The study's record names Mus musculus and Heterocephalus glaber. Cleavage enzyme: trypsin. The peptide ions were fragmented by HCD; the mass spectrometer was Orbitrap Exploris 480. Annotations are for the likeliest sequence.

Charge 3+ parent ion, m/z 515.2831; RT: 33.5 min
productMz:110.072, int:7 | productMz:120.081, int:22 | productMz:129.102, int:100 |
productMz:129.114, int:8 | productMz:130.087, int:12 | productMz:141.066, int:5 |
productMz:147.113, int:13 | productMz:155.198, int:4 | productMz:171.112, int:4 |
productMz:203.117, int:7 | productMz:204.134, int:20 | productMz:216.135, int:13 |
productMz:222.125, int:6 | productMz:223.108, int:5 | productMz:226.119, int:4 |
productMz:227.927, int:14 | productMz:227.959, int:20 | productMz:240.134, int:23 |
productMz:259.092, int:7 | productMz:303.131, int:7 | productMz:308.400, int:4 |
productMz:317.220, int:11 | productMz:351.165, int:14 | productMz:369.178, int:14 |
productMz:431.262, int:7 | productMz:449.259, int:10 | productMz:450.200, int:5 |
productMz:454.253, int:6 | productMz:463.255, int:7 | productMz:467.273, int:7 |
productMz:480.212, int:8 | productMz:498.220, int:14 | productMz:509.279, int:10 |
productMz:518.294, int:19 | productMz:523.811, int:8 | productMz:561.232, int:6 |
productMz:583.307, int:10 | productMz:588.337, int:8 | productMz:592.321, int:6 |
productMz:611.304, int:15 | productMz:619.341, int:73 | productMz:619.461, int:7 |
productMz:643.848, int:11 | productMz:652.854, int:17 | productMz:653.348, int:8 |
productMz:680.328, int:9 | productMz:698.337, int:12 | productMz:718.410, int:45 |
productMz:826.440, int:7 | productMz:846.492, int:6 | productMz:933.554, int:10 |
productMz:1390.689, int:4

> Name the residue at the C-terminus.
K (lysine).

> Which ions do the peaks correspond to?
{"147.113": "y1 +K", "204.134": "y2 +G", "317.220": "y3 +L", "431.262": "y4 +N", "216.135": "y4(2+)", "518.294": "y5 +S", "619.341": "y6 +T", "718.410": "y7 +V", "467.273": "y9(2+) +SK", "523.811": "y10(2+) +L", "588.337": "y11(2+) +E", "652.854": "y12(2+) +E", "240.134": "b2 +[-17.0265]-QK", "369.178": "b3 +E", "498.220": "b4 +E", "611.304": "b5 +L", "698.337": "b6 +S", "826.440": "b7 +K", "463.255": "b8(2+) +V", "129.102": "y1-H2O", "130.087": "y1-NH3", "643.848": "y12-H2O(2+)", "222.125": "b2-H2O", "223.108": "b2-NH3", "351.165": "b3-H2O", "480.212": "b4-H2O", "680.328": "b6-H2O", "454.253": "b8-H2O(2+)", "583.307": "a5", "509.279": "precursor-H2O(3+)", "171.112": "internal LG", "259.092": "internal EE", "303.131": "internal TSN"}

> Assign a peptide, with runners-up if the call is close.
1. [-17.0265]-QKEELSKVTSNLGK - 99%